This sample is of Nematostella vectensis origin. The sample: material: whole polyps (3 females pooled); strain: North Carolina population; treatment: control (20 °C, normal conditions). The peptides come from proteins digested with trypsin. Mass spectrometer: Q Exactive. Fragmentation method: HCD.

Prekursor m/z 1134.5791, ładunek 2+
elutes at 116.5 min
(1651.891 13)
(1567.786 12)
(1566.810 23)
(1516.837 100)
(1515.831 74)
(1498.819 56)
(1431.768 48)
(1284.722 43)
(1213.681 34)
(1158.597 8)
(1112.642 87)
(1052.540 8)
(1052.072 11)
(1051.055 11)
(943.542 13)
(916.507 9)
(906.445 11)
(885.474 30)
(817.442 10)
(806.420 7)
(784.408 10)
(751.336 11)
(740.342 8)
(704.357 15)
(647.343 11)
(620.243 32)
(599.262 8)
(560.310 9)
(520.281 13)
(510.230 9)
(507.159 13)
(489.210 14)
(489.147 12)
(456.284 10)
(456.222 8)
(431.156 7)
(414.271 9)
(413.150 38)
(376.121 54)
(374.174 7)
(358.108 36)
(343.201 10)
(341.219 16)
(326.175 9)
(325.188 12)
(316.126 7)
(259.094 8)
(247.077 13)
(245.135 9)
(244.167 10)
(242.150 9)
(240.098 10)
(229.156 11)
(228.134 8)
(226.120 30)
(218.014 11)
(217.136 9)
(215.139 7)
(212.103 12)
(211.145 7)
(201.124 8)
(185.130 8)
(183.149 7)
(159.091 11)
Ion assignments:
* 647.343 = y6
* 704.357 = y7
* 817.442 = y8
* 916.507 = y9
* 1112.642 = y11
* 1213.681 = y12
* 1284.722 = y13
* 1431.768 = y14
* 1651.891 = y16
* 599.262 = b6-H2O
Peptide: SDLTEAGYFATPVVLGTNGVEK (prob. 90%)
Modifications: none
Elemental formula: C101H158N24O35
Precursor error: +5.1 ppm
Backbone bonds with an ion: 9 of 21
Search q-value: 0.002
Source protein: Malate dehydrogenase (NEMVEDRAFT_v1g248519, A7T1J0)
Protein positions: 285-306
Taxon: Nematostella vectensis
Measured neutral mass: 2267.144 Da
Order not shown by the fragments: S1-A6, G7-Y8, P12-V13, T17-K22